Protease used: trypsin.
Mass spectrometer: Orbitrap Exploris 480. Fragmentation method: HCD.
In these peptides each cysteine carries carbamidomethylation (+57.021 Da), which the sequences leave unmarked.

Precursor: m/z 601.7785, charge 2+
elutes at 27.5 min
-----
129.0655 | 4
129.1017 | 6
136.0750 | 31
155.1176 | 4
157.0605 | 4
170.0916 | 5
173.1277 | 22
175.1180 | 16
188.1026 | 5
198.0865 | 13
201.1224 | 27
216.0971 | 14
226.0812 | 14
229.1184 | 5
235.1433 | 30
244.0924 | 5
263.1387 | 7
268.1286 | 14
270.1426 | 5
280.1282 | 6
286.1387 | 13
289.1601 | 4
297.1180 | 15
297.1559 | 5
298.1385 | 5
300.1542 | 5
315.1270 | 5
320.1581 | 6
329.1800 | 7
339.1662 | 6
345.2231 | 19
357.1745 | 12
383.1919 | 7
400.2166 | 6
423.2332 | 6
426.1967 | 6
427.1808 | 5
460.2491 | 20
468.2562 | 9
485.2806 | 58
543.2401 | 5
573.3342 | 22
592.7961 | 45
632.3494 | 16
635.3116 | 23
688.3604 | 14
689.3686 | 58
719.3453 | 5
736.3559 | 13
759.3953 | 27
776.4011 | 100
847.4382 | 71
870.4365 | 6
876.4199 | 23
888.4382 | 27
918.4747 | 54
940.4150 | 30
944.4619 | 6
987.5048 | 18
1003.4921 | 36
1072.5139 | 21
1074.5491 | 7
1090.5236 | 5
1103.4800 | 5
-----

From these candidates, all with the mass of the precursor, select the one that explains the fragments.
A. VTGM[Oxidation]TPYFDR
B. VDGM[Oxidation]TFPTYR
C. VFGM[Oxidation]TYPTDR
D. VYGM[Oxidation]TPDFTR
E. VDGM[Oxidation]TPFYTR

Result: D, VYGM[Oxidation]TPDFTR.

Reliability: confident, 99%
Interpreted peaks:
- y1, 175.1180
- y3, 423.2332
- y5, 635.3116
- y6, 736.3559
- y8, 940.4150
- y9, 1103.4800
- b2, 263.1387
- b3, 320.1581
- y8-CH4SO, 876.4199
- y9-H2O^2+, 543.2401
- a2, 235.1433
- imm. Y, 136.0750